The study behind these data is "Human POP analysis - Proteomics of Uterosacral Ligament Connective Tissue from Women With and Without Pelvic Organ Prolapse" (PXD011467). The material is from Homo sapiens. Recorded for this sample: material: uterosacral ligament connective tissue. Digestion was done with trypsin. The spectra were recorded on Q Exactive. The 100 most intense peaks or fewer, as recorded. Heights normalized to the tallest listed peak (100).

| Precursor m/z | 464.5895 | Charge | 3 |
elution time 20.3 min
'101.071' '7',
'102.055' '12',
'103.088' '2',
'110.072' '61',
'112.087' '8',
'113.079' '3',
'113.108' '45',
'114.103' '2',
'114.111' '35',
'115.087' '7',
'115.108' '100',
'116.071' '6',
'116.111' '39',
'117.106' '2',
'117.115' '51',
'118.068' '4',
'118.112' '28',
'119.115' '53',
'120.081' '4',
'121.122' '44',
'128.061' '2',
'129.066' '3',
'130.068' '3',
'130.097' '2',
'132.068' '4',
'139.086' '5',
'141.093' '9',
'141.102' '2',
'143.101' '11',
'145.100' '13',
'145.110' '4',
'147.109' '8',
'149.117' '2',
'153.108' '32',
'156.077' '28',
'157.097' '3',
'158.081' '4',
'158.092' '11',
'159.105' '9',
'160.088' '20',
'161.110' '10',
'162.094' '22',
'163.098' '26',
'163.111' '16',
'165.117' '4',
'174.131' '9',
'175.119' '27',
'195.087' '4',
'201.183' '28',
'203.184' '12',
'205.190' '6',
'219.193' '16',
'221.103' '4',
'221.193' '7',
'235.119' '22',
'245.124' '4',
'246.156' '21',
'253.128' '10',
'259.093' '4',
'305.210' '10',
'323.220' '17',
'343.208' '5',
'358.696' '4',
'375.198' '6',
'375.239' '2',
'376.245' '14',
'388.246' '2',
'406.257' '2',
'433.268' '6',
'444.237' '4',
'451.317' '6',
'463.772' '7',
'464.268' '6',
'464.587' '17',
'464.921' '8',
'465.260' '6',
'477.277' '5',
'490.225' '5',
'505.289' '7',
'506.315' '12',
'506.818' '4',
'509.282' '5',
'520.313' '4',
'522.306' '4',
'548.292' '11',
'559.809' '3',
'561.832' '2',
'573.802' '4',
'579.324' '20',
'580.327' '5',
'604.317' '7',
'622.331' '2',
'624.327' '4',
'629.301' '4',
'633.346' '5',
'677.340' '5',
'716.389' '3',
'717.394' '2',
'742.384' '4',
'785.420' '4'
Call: [+304.2054]-AEQLRDEAR
ID confidence: 0.99
PTMs: an iTRAQ 8-plex tag on the N-terminus; Elemental formula: C50[13C]7H98N19[15N]O20; Calculated monoisotopic mass: 1390.7471 Da; Precursor mass error: -0.3 ppm; Explained intensity: 48%; Bonds covered: 7 of 8; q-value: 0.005; Taxon: Homo sapiens; Precursor neutral mass: 1390.747 Da; Order not shown by the fragments: L4-R5
What each peak is:
175.119  y1
246.156  y2
375.198  y3
490.225  y4
444.237  y7++
376.245  b1
505.289  b2
633.346  b3
509.282  b6++
573.802  b7++
158.092  y1-NH3
629.301  y5-NH3
742.384  y6-NH3
464.587  prec+++
101.071  imm Q
102.055  imm E
112.087  imm R-NH3
305.210  cleaved tag
113.108  reporter
114.103  reporter
114.111  reporter
115.108  reporter
116.111  reporter
117.106  reporter
117.115  reporter
118.112  reporter
119.115  reporter
121.122  reporter
464.921  prec+++ isotope